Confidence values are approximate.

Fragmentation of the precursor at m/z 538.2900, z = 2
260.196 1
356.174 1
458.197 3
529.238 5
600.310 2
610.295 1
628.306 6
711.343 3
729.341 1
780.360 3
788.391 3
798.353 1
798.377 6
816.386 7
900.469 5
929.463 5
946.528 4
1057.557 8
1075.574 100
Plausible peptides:
1) ERGDAVTSLK 99%
Modified residues: none; Theoretical neutral mass: 1074.5669 Da; Mass error: -1.4 ppm; Matched intensity: 90%; Bonds covered: 7 of 9; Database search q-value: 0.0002; Protein's organism: Caulobacter vibrioides; Order taken from the database: R2-D4
Fragment assignments: y2 = 260.20, b7-H2O²⁺ = 356.17, b4 = 458.20, b5 = 529.24, a6 = 600.31, b6-H2O = 610.30, b6 = 628.31, b7-H2O = 711.34, b7 = 729.34, a8 = 788.39, b8-H2O = 798.38, b8 = 816.39, b9 = 929.46, y9 = 946.53, prec = 1075.57

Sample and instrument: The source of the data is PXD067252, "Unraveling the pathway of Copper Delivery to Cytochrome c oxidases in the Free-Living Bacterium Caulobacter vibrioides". Material from Caulobacter vibrioides NA1000 was analysed. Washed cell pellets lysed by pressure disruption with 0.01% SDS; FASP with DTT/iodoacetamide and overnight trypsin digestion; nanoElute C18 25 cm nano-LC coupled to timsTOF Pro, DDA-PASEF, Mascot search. Sample conditions: strain: NA1000; material: whole cells. The protease here was trypsin. MS/MS acquired on timsTOF Pro.